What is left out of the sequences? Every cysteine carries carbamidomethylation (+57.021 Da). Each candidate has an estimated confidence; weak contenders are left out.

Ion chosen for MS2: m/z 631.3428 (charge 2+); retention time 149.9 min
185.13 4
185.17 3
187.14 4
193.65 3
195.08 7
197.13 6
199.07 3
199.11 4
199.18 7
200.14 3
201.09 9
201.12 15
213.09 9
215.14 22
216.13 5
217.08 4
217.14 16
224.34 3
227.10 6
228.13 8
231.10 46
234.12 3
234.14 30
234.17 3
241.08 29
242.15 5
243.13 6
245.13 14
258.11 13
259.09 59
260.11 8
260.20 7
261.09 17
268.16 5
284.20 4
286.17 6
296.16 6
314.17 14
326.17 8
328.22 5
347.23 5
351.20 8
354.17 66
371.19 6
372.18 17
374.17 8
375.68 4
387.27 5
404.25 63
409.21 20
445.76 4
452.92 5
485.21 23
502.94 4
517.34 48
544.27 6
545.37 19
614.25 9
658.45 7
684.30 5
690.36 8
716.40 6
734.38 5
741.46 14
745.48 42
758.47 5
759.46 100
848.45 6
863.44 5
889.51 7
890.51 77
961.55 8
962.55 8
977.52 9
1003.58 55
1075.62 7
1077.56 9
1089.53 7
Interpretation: EELMQ(+0.98)LLGLSK
Probability: 99%
Modifications: deamidation on Q5; Formula: C55H96N12O19S; Error: +5.9 ppm; Backbone bonds with an ion: 7 of 10; Protein: tRNA (guanine(37)-N(1))-methyltransferase (TRMT5, Q32P41); Protein's organism: Homo sapiens; Measured neutral mass: 1260.671 Da; Order not shown by the fragments: Q5-L6, S10-K11
Fragment annotation:
201.12: internal LS
215.14: internal EL-CO
216.13: y(2)-H2O
217.14: internal LM-CO
231.10: a(2)
234.14: y(2)
241.08: b(2)-H2O
243.13: internal EL
245.13: internal LM
259.09: b(2)
261.09: internal MQ(+0.98)
284.20: internal LLG
347.23: y(3)
354.17: b(3)-H2O
372.18: b(3)
374.17: internal ELM
404.25: y(4)
445.76: y(8)++
485.21: b(4)-H2O
517.34: y(5)
614.25: b(5)-H2O
741.46: y(7)-H2O
759.46: y(7)
890.51: y(8)
1003.58: y(9)

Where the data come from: The sample material stems from Homo sapiens. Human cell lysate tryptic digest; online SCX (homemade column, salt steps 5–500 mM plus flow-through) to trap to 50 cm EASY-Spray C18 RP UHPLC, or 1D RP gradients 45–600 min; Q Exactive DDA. Recorded for this sample: run type: fraction series; material: cell lysate tryptic digest; method: 2D SCX-RP UHPLC-MS/MS, long gradients; fraction: SCX 10 mM salt step. Proteins were digested with trypsin. Method used for fragmentation: HCD.